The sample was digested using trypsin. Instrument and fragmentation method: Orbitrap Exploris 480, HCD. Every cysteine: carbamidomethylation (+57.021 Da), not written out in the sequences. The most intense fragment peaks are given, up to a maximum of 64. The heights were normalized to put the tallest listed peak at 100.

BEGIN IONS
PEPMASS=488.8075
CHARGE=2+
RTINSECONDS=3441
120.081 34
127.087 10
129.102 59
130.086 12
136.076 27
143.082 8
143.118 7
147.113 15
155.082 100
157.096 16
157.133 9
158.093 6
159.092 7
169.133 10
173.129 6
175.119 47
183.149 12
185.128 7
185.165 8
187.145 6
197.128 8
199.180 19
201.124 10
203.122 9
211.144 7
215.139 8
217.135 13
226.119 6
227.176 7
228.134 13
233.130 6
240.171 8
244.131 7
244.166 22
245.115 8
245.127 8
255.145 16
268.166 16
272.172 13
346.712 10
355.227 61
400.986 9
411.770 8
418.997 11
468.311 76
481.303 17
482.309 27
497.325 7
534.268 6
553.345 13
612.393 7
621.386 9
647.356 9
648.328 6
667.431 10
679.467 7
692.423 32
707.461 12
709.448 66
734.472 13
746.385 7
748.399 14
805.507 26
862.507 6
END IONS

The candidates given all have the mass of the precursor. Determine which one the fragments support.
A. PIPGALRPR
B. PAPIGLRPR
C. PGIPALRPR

Choice C, PGIPALRPR. Ion matches (b and y): 4 for A, 2 for B and 8 for C.

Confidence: 95%
Interpreted peaks: 155.082 is b2, 709.448 is y6, 355.227 is y6^2, 175.119 is y1, 692.423 is y6-17, 805.507 is y7-17, 255.145 is y2-17, 268.166 is b3, 272.172 is y2, 127.087 is a2, 346.712 is y6-17^2, 411.770 is y7^2, 240.171 is a3, 612.393 is y5, 158.093 is y1-17